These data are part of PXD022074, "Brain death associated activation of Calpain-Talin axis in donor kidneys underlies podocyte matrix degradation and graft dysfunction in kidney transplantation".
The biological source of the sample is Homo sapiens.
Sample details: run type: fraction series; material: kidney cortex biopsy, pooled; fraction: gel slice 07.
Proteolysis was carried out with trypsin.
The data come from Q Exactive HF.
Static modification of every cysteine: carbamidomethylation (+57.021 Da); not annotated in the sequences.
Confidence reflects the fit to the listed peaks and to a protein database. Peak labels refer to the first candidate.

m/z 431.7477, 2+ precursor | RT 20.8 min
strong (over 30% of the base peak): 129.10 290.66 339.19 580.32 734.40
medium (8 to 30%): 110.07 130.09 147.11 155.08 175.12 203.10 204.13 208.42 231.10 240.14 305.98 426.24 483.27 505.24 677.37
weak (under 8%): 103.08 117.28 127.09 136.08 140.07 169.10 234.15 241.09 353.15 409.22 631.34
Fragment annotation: int. GP-28 = 127.09 | int. GP = 155.08 | b2-17 = 169.10 | y1 = 175.12 | y6(2+) = 290.66 | y7(2+) = 339.19 | y4-17 = 409.22 | y4 = 426.24 | y5 = 483.27 | y6 = 580.32 | y7 = 677.37 | y8 = 734.40
First choice: KGPPGPPGR, secure, 99%
Mods: none
Elemental formula: C38H63N13O10
Theoretical neutral mass: 861.4821 Da
Mass error: -1.4 ppm
Share of listed intensity explained: 54%
Cleavages seen: 6 of 8
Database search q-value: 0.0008
Protein match: Coiled-coil and C2 domain-containing protein 1A (CC2D1A, Q6P1N0)
Protein positions: 5-13
Precursor neutral mass: 861.481 Da